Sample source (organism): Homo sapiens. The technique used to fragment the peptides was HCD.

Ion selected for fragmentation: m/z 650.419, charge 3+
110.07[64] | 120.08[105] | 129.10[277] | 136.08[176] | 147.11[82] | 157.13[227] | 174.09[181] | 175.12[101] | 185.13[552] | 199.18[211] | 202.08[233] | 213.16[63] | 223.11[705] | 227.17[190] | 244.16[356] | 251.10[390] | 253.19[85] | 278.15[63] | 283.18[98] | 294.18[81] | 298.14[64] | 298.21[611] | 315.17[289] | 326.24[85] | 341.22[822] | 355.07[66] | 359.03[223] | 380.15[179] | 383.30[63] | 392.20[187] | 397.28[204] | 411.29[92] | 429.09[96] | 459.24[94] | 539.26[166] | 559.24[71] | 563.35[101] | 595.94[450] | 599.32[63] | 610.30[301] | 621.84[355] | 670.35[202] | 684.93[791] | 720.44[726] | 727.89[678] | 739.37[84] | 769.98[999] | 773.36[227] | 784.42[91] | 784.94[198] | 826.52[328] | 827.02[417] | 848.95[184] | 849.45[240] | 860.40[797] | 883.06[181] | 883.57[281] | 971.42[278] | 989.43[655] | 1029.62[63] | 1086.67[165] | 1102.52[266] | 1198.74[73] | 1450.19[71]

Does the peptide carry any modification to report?
No, there is none to report.

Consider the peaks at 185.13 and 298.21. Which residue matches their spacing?
The peaks are 113.08 apart, matching leucine or isoleucine (L/I) with residue mass 113.08.

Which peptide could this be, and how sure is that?
LALLVAPGKPRPGKPLPPK, firm, 99%

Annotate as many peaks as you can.
147.11 (y(1)); 244.16 (y(2)); 341.22 (y(3)); 1086.67 (y(10)); 684.93 (y(13)²⁺); 720.44 (y(14)²⁺); 769.98 (y(15)²⁺); 826.52 (y(16)²⁺); 883.06 (y(17)²⁺); 185.13 (b(2)); 298.21 (b(3)); 411.29 (b(4)); 129.10 (y(1)-H2O); 157.13 (a(2)); 383.30 (a(4)); 283.18 (internal PGK); 326.24 (internal LLV); 397.28 (internal ALLV); 827.02 (y(16)²⁺ 13C); 883.57 (y(17)²⁺ 13C)

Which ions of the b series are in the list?
b2, b3 and b4.

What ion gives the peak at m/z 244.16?
The annotation at m/z 244.16 is y(2), which stands for the last 2 residues (PK), charge 1+.

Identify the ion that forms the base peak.
You are looking at y(15)²⁺ at m/z 769.98, which corresponds to the last 15 residues (VAPGKPRPGKPLPPK), charge 2+.